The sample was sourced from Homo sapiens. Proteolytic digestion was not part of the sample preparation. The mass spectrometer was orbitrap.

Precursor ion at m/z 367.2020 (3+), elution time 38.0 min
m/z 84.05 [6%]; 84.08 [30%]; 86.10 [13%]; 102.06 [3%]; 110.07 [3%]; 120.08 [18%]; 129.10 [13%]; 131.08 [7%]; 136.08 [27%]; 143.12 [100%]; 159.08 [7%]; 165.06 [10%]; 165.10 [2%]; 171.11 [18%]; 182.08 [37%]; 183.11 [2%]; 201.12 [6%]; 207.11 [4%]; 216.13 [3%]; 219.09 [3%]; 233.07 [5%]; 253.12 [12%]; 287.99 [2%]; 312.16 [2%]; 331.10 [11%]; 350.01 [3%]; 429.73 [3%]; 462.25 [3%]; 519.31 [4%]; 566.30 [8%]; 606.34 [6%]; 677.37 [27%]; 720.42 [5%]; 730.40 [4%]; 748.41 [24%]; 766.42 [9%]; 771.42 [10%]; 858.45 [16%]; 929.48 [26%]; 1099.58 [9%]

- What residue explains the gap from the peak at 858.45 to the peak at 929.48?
  The match is alanine (A): gap 71.03, residue mass 71.04.

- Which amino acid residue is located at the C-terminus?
  It is tyrosine (Y).

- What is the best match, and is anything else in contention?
  AVASFRSKAY (firm)

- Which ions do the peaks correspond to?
  143.12 = a2 | 182.08 = y1 | 84.08 = imm(K-NH3) | 136.08 = imm(Y) | 929.48 = y8 | 171.11 = b2 | 120.08 = imm(F) | 858.45 = y7 | 253.12 = y2 | 771.42 = y6 | 131.08 = int(AS-CO) | 159.08 = int(AS) | 606.34 = y5-H2O | 519.31 = int(FRSK) | 216.13 = int(SK) | 462.25 = int(ASFR) | 429.73 = y7^2+

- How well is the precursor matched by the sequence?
  Since the calculated m/z is 367.2013, the error works out to +1.8 ppm.